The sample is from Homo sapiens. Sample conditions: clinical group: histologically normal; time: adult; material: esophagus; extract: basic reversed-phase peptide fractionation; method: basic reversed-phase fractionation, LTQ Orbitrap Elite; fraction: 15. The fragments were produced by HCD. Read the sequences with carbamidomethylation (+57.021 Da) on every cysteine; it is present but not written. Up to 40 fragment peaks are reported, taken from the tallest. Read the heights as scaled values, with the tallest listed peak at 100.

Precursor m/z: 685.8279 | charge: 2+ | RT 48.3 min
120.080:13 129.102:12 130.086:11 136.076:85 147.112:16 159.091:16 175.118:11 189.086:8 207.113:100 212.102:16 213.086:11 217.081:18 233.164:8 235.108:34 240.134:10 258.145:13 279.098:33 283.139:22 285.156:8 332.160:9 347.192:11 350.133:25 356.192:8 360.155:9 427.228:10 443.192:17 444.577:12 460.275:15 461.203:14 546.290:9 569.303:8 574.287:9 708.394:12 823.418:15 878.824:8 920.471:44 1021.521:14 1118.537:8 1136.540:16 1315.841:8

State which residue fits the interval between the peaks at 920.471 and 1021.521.
Observed 101.050, residue mass 101.048, matched to threonine (T).

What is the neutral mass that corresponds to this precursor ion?
Result 1369.641 Da; calc: (m/z − 1.00728) × 2.

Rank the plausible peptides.
* AYDTPDFTLAEK: 99%

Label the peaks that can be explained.
a2 at 207.113; imm Y at 136.076; y8 at 920.471; b2 at 235.108; int(YD) at 279.098; b3 at 350.133; int(DT) at 217.081; y10 at 1136.540; y1 at 147.112; y4 at 460.275; y7 at 823.418; int(TPDF) at 461.203; y9 at 1021.521; imm F at 120.080; y2-H2O at 258.145; y6 at 708.394; y1-H2O at 129.102; int(PD) at 213.086; y3 at 347.192; y1-NH3 at 130.086; int(PDFTL) at 574.287; int(PDF) at 360.155; y10-H2O at 1118.537; int(DT-CO) at 189.086

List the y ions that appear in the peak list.
y1, y3, y4, y6, y7, y8, y9 and y10.

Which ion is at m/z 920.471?
m/z 920.471 is identified as y8, representing the last 8 residues (PDFTLAEK), charge 1+.

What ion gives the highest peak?
Assignment for m/z 207.113: a2, i.e. the first 2 residues (AY), charge 1+, minus CO.